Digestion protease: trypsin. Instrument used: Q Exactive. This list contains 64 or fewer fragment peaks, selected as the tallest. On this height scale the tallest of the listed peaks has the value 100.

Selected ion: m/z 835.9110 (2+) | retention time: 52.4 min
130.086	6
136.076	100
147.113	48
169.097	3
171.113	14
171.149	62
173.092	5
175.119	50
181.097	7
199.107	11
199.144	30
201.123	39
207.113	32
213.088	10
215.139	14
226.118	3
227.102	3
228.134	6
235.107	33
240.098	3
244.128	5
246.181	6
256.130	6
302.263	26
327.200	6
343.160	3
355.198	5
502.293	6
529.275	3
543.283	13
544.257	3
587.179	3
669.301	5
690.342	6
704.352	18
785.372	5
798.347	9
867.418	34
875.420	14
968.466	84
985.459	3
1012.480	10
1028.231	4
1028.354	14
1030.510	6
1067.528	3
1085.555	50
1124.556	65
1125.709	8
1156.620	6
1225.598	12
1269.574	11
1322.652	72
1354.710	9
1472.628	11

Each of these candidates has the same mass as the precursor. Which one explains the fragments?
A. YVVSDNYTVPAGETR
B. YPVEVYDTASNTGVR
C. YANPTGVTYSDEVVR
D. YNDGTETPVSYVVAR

Candidate C. Matches among the b and y ions: 1 for A, 1 for B, 10 for C and 1 for D.

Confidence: probable
Assigned peaks: 136.076 is Imm-Y, 171.113 is int(PT-28), 171.149 is int(VV-28), 175.119 is y1, 181.097 is int(PT-18), 199.107 is int(PT), 199.144 is int(VV), 201.123 is int(VT), 207.113 is a2, 235.107 is b2, 256.130 is int(PTG), 355.198 is int(PTGV), 502.293 is y4, 704.352 is y6, 867.418 is y7, 968.466 is y8, 1067.528 is y9, 1124.556 is y10, 1225.598 is y11, 1322.652 is y12